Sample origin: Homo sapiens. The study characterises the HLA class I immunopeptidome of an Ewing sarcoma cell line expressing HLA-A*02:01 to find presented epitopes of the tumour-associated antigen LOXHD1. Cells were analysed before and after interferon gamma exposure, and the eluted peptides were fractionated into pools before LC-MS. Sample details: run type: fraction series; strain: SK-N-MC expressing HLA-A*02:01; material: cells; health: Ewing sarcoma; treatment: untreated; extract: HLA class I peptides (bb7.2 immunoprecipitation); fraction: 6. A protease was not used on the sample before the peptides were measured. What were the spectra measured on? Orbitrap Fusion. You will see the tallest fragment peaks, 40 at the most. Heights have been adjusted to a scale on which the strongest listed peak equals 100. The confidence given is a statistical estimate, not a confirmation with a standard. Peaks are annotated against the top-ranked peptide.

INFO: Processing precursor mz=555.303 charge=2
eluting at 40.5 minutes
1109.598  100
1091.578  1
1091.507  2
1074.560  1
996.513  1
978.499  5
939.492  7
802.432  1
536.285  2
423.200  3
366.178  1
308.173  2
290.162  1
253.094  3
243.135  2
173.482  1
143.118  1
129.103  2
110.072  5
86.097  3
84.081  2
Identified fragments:
* 84.081 = immonium K-17
* 86.097 = immonium L/I
* 110.072 = immonium H
* 143.118 = a2
* 243.135 = y2-18
* 290.162 = b3-18
* 308.173 = b3
* 366.178 = LHD internal
* 423.200 = b4
* 536.285 = b5
* 802.432 = y7
* 939.492 = y8
* 978.499 = b9
* 1109.598 = parent
Sequences that fit: {"GLHDIKNAEL": "99%"}
Modified residues: none | Formula: C48H80N14O16 | Calculated mass: 1108.5877 Da | Backbone bonds with an ion: 5 of 9 | Protein match: Tetratricopeptide repeat protein 13 (TTC13, Q8NBP0) | Order not fixed by the main ion series: G1-L2, K6-E9